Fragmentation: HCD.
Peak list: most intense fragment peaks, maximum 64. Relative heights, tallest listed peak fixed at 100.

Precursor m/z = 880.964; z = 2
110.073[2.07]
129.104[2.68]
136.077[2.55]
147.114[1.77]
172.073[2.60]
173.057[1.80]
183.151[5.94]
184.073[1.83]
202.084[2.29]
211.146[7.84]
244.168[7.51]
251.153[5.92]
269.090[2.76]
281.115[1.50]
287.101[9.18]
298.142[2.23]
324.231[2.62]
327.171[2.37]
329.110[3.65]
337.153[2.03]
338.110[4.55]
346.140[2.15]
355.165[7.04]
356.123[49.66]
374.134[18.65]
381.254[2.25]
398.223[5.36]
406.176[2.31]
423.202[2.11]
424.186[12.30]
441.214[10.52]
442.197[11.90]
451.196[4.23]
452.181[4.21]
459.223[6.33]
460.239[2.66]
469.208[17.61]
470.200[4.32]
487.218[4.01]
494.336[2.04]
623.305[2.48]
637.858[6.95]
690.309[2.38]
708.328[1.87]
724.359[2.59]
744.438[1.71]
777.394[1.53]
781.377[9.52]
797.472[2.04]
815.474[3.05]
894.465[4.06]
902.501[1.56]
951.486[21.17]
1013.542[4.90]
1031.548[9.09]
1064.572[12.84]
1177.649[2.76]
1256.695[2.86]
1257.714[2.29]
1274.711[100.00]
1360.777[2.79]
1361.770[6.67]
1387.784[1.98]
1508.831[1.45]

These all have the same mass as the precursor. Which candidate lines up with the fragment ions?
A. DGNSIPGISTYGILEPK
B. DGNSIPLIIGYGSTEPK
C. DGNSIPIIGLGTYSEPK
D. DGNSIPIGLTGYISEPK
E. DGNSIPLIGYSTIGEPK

C = DGNSIPIIGLGTYSEPK.

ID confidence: very strong
Fragment ions: 129.10 is y1-H2O, 136.08 is imm Y, 147.11 is y1, 172.07 is internal-GN, 173.06 is b2, 183.15 is internal-IP-CO, 184.07 is internal-NS-H2O, 202.08 is internal-NS, 211.15 is internal-IP, 244.17 is y2, 269.09 is b3-H2O, 287.10 is b3, 324.23 is internal-IPI, 346.14 is a4, 356.12 is b4-H2O, 374.13 is b4, 381.25 is internal-PIIG, 459.22 is a5, 460.24 is y4, 469.21 is b5-H2O, 487.22 is b5, 494.34 is internal-PIIGL, 623.31 is y5, 637.86 is y12(2+), 724.36 is y6, 781.38 is y7, 894.47 is y8, 951.49 is y9, 1064.57 is y10, 1177.65 is y11, 1256.70 is y12-H2O, 1274.71 is y12, 1387.78 is y13